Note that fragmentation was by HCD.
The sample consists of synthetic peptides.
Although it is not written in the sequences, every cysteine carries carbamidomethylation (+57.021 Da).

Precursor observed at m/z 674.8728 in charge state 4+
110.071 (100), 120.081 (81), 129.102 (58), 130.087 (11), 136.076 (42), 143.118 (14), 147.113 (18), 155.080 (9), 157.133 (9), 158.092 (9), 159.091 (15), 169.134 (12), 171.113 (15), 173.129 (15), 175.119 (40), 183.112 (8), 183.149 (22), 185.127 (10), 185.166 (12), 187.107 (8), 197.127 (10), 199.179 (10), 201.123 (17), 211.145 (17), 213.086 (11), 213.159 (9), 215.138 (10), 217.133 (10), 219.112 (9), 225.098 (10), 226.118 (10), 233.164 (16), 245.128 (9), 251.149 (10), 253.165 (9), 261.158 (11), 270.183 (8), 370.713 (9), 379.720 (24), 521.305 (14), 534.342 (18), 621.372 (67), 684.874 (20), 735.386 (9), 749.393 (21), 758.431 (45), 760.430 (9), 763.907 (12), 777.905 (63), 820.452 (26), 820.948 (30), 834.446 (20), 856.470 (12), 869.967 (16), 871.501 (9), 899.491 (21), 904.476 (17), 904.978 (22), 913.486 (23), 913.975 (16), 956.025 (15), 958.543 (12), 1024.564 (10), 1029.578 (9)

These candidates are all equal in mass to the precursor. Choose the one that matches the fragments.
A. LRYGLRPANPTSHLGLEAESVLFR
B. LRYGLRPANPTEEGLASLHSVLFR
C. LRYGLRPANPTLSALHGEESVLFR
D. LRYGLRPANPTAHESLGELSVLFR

Option B.

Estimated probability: 0.99
Annotated peaks: immonium H at 110.071, immonium F at 120.081, immonium Y at 136.076, int(GL-CO) at 143.118, int(LA-CO) at 157.133, y1-NH3+ at 158.092, int(GL) at 171.113, int(SL-CO) at 173.129, y1+ at 175.119, int(SL-H2O) at 183.112, int(LA) at 185.127, int(VL-CO) at 185.166, int(SV) at 187.107, int(SL) at 201.123, int(VL) at 213.159, b3++ at 217.133, int(HS) at 225.098, int(LF-CO) at 233.164, int(LH) at 251.149, b2-NH3+ at 253.165, int(LF) at 261.158, y6-H2O++ at 370.713, y6++ at 379.720, b9++ at 521.305, y4+ at 534.342, y5+ at 621.372, b12++ at 684.874, b13++ at 749.393, y6+ at 758.431, b14++ at 777.905, b15++ at 834.446, b16++ at 869.967, precursor+++ at 899.491, b17-H2O++ at 904.476, b17-NH3++ at 904.978, b17++ at 913.486, y8+ at 958.543, b9-NH3+ at 1024.564, y9+ at 1029.578